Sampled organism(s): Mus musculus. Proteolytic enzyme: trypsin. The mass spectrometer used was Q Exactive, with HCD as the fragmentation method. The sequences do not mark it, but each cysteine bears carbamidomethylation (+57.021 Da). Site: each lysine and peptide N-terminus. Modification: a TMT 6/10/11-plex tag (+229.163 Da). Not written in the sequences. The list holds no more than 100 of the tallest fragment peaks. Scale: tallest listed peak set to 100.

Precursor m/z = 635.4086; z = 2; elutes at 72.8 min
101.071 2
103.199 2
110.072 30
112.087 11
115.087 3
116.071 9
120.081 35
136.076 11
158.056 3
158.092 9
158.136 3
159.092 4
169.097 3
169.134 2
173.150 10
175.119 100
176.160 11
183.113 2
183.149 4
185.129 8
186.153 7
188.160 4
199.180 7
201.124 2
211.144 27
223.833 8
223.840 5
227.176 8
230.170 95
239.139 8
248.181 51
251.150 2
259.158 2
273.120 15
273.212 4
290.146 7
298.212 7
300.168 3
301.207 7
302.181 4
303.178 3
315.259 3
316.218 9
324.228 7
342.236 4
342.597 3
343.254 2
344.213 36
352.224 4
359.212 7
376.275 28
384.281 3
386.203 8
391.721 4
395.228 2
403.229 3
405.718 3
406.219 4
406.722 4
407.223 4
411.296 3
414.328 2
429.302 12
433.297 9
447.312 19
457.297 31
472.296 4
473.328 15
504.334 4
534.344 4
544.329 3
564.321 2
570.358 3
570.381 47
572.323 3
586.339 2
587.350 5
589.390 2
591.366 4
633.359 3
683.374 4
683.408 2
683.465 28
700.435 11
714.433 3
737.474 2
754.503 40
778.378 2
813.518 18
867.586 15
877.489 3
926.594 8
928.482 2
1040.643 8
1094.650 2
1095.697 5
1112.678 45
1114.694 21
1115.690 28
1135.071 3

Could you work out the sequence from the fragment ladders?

For the precursor at m/z 635.4086 in charge state 2+, the neutral mass is 1268.803 Da.

y ions, from the C-terminus, starting at water plus a proton (19.018):
y1 175.119: +156.101 = R
y2 290.146: +115.027 = D
y3 403.229: +113.083 = L/I
y5 587.350: +184.121 = a mass that would fit A + L/I
y6 700.435: +113.085 = L/I
y7 813.518: +113.083 = L/I
y8 926.594: +113.076 = L/I
How far from the last y ion to MH+? 343.22 = N with the terminal +229.16

b series from the N-terminal end, starting value H+ (1.007):
b1 344.213: +343.206 = N with the terminal +229.16
b2 457.297: +113.084 = L/I
b3 570.381: +113.084 = L/I
b4 683.465: +113.084 = L/I
b5 754.503: +71.038 = A
b6 867.586: +113.083 = L/I
b8 1095.697: +228.111 = a mass that would fit D + L/I, or E + V, or M + P
Remainder from the last b ion to MH+ minus water: 156.10 = R

matched_peptide = NIIIALIDR; calculated_mass = 1268.802 Da. The steps do not tell L from I, so the letters chosen there are not shown by the ladders.

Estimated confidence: 0.99
Peak annotations: 175.119: y1; 230.170: intact tag; 570.381: b3; 754.503: b5; 344.213: b1; 457.297: b2; 683.465: b4; 813.518: y7; 867.586: b6; 273.120: y2-NH3; 429.302: a2; 700.435: y6; 112.087: imm. R-NH3; 316.218: a1; 158.092: y1-NH3; 386.203: y3-NH3; 926.594: y8; 298.212: IIA internal; 290.146: y2; 587.350: y5; 1095.697: b8; 411.296: IIIA internal; 403.229: y3; 683.408: y6-NH3; 737.474: b5-NH3